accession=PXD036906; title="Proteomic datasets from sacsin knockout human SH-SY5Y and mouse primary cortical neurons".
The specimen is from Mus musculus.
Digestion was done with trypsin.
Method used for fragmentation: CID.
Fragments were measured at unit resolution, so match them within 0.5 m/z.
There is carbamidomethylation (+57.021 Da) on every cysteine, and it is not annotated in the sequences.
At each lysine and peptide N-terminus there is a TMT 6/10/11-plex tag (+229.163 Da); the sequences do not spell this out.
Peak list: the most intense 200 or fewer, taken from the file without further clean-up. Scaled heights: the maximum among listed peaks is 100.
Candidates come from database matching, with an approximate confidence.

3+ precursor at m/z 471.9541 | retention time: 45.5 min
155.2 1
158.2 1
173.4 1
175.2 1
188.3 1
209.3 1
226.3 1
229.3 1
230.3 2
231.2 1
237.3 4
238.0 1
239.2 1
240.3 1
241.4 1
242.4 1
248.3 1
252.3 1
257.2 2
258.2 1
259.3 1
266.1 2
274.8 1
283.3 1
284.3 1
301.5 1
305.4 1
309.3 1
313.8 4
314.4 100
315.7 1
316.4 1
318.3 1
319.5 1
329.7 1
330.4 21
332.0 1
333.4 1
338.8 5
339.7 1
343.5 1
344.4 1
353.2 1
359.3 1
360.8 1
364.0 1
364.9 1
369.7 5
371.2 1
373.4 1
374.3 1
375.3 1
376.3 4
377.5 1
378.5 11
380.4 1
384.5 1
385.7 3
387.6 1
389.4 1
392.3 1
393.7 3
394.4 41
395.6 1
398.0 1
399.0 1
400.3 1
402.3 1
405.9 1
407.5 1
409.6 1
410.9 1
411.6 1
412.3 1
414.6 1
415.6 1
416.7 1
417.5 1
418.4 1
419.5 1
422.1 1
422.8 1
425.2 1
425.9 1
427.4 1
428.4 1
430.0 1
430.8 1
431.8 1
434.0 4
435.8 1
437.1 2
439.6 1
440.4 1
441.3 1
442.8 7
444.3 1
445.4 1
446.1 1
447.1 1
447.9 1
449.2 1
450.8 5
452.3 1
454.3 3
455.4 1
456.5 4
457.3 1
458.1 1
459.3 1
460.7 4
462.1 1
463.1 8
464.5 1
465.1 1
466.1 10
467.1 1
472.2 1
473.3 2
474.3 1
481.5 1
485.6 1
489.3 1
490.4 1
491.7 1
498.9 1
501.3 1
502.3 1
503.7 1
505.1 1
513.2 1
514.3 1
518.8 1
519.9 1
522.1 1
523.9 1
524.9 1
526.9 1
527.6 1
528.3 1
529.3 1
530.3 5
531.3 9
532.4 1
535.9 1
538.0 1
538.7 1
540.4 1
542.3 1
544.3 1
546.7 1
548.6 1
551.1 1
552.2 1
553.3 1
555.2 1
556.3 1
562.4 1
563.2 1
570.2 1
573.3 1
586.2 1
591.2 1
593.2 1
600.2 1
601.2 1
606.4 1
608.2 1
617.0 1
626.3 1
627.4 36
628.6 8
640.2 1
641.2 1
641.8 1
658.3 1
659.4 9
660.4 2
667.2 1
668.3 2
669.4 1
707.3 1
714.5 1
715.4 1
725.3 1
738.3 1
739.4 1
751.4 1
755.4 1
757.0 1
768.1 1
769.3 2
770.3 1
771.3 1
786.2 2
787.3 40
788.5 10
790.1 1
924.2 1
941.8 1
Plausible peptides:
#1 TSLQQPGPK	confident, 99%
Formula: C57[13C]8H110N14[15N]2O18
Intensity explained: 68%
From protein: Protein piccolo (Pclo, Q9QYX7)
Protein positions: 319-327
Species: Mus musculus
Residues the ladder does not order: T1-L3
Annotation:
237.3 → y2++
314.4 → y4++
330.4 → b4++
376.3 → y1
377.5 → y1 isotope
378.5 → y5++
394.4 → b5++
466.1 → p-H2O+++
530.3 → y3
531.3 → b3
532.4 → b3 isotope
627.4 → y4
659.4 → b4
660.4 → b4 isotope
787.3 → b5
788.5 → b5 isotope